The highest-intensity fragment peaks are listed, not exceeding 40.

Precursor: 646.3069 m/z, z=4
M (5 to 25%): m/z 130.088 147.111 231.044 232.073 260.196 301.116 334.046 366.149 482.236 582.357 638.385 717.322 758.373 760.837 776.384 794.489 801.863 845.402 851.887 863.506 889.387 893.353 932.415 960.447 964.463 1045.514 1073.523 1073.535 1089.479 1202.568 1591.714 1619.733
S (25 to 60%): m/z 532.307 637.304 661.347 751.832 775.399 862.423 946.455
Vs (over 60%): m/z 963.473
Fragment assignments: 147.111 y1, 260.196 y2, 532.307 y5, 661.347 y6, 775.399 y7, 862.423 y8, 963.473 y9, 482.236 y9++, 893.353 b6, 1089.479 b8, 1202.568 b9, 637.304 b10++, 717.322 b11++, 760.837 b12++, 1619.733 b13, 130.088 y1-NH3, 758.373 y7-NH3, 845.402 y8-NH3, 946.455 y9-NH3, 1045.514 y10-NH3, 751.832 b12-H2O++, 801.863 b13-NH3++, 851.887 b14-H2O++, 232.073 int(AC[Carbamidomethyl]), 301.116 int(NEG)
Assignment: AC[Glutathione]GVTRPVIAC[Carbamidomethyl]SVTSNEGSQLK (0.70) / something else (0.30)
Observed mass: 2581.198 Da

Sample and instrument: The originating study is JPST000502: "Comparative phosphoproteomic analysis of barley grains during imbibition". Recorded for this sample: organism: Hordeum vulgare; strain: Golden Promise; material: embryo; extract: phosphopeptide enrichment (HAMMOC, titania). Proteins were subjected to digestion with trypsin. Tandem mass spectra were obtained on TripleTOF 5600.